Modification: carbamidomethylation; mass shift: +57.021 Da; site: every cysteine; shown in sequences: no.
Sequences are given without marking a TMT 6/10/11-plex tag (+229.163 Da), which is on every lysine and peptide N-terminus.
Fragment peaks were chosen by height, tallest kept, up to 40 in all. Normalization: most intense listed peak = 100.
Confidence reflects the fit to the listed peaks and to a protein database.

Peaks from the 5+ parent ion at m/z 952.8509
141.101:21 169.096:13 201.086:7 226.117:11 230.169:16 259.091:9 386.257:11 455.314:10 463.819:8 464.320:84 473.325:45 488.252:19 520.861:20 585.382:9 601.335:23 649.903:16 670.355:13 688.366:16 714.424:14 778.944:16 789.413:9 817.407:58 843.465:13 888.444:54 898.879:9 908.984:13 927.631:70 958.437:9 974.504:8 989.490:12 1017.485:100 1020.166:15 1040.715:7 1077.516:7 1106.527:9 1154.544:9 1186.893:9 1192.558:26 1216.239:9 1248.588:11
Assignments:
y(2)+ 473.325
y(4)+ 927.631
y(4)++ 464.320
y(5)+ 1040.715
y(5)++ 520.861
y(6)++ 585.382
y(7)++ 649.903
y(8)++ 714.424
y(9)++ 778.944
y(10)++ 843.465
y(11)++ 908.984
y(12)++ 974.504
y(22)+++ 1020.166
y(24)+++ 1077.516
y(25)+++ 1106.527
y(27)+++ 1154.544
y(29)+++ 1192.558
y(30)+++ 1216.239
y(31)+++ 1248.588
b(2)+ 488.252
b(3)+ 601.335
b(4)+ 688.366
b(5)+ 817.407
b(6)+ 888.444
b(7)+ 1017.485
b(18)++ 958.437
y(2)-H2O+ 455.314
b(4)-H2O+ 670.355
a(5)+ 789.413
a(7)+ 989.490
PA-CO internal 141.101
PA internal 169.096
EA internal 201.086
PAG internal 226.117
EE internal 259.091
tag ion 230.169
Best hit: EEISEAEPAGGGSSGDGRPPEESTQEMMEEEEEIPKPK (0.99)
Mods: only the fixed ones; Monoisotopic mass: 4759.2573 Da; Precursor error: -8.2 ppm; Intensity explained: 96%; Backbone bonds with an ion: 23 of 37; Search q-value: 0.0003

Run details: Proteins were subjected to digestion with trypsin. Dissociation method: HCD.